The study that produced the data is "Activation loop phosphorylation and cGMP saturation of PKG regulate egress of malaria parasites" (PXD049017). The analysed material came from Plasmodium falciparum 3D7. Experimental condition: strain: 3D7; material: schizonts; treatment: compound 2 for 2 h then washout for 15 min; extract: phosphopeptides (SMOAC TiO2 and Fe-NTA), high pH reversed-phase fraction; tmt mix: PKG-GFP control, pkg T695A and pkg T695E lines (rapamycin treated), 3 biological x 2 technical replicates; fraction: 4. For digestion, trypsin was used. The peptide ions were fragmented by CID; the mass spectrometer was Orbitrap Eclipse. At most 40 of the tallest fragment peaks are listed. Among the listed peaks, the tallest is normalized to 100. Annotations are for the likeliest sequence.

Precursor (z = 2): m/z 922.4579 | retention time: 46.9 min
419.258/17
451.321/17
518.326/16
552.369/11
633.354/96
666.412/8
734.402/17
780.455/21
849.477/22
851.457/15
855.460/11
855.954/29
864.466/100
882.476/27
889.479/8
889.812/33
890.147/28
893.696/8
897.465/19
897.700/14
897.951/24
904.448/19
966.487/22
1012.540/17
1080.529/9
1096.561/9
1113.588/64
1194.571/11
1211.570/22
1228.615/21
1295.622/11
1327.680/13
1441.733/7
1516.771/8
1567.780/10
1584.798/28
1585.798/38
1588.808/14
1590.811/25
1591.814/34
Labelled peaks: 451.321 (y1 +K[TMTpro]), 552.369 (y2 +T), 666.412 (y3 +N), 780.455 (y4 +N), 1211.570 (y7 +TYS[Phospho]), 419.258 (b1 +[TMTpro]-N), 518.326 (b2 +V), 633.354 (b3 +D), 734.402 (b4 +T), 897.465 (b5 +Y), 849.477 (y5-H3PO4), 1012.540 (y6-H3PO4), 1113.588 (y7-H3PO4), 1228.615 (y8-H3PO4), 1327.680 (y9-H3PO4), 966.487 (b6-H3PO4), 1080.529 (b7-H3PO4), 1194.571 (b8-H3PO4), 1295.622 (b9-H3PO4)
Top candidate: [TMTpro]-NVDTYS[Phospho]NNTK[TMTpro], secure, 99%
PTMs: a TMTpro tag on the N-terminus, phosphorylation on S6 and a TMTpro tag on K10
Monoisotopic mass: 1842.9010 Da
Precursor error: +0.1 ppm
Backbone bonds with an ion: 9 of 9
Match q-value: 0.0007
Order taken from the database: none